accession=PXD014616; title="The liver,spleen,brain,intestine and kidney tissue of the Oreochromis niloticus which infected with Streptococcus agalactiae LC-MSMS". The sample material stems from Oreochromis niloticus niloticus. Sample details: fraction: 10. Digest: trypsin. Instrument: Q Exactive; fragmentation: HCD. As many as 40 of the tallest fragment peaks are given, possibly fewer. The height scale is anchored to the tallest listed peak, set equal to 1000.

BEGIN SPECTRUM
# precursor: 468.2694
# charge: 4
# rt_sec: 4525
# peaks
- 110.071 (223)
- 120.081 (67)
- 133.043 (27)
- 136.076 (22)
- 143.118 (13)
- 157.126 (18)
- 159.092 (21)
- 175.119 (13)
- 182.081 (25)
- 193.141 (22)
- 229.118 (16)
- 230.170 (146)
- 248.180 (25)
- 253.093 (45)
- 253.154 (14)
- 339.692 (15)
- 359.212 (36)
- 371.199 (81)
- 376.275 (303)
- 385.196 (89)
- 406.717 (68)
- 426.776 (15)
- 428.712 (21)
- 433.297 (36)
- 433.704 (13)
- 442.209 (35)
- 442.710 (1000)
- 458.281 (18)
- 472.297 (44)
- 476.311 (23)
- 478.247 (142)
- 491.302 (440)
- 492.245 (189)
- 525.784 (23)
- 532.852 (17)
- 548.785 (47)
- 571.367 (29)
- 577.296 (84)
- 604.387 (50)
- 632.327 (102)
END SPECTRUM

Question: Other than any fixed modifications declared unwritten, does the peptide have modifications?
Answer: Yes, it bears a TMT 6/10/11-plex tag on the N-terminus, carbamidomethylation on C3 and a TMT 6/10/11-plex tag on K12.

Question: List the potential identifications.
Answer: [TMT6plex]-EIC[Carbamidomethyl]HDVLGLLDK[TMT6plex] (99%)

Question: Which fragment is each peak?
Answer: b5++ 442.710 | y2 491.302 | y1 376.275 | imm. H 110.071 | b6++ 492.245 | cleaved tag 230.170 | b3 632.327 | b4++ 385.196 | b8++ 577.296 | y3 604.387 | b7++ 548.785 | int. HD 253.093 | b2 472.297 | b1 359.212 | imm. C(cam) 133.043 | int. LD 229.118 | b5-H2O++ 433.704

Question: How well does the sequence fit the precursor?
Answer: With a calculated m/z of 468.2682, the error comes to +2.6 ppm.

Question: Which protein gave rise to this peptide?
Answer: 14-3-3 domain-containing protein (LOC100691663, I3JIH8), residues 95 to 106.